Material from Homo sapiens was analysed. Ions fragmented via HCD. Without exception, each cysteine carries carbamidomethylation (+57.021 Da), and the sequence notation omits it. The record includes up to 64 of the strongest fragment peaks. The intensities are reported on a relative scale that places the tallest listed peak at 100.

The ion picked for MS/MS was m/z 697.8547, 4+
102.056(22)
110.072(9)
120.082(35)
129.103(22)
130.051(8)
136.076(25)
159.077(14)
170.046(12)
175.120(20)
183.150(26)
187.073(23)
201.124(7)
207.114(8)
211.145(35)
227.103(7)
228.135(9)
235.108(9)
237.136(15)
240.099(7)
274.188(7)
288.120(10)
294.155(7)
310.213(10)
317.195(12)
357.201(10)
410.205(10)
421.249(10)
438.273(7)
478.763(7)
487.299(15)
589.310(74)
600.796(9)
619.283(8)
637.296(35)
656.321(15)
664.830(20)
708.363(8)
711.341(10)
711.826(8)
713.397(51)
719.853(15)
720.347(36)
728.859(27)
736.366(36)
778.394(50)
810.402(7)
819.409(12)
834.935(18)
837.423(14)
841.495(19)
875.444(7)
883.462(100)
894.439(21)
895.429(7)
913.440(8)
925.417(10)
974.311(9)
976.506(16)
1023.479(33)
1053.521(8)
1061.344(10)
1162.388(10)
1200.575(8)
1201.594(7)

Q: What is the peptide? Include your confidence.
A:
- VHGIDDVTGEPLVQQEDDKPEAVAAR (high)

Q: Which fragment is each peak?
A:
102.06: imm(E)
110.07: imm(H)
159.08: internal TG
175.12: y1
183.15: internal PL-CO
187.07: internal GE
201.12: internal VT
211.15: internal PL
227.10: internal EP
228.14: internal VQ
237.14: b2
288.12: internal TGE
294.16: b3
310.21: internal PLV
317.20: y3
357.20: y7²⁺
410.21: b8-H2O²⁺
421.25: y8²⁺
438.27: internal PLVQ
478.76: y9²⁺
487.30: y5
589.31: y16³⁺
600.80: y11²⁺
619.28: b6-H2O
637.30: b6
656.32: y12-NH3²⁺
664.83: y12²⁺
713.40: y7
719.85: y13-H2O²⁺
720.35: y13-NH3²⁺
728.86: y13²⁺
736.37: b7
778.39: y14²⁺
819.41: b8-H2O
834.94: y15²⁺
837.42: b8
841.50: y8
883.46: y16²⁺
894.44: b9
1023.48: b10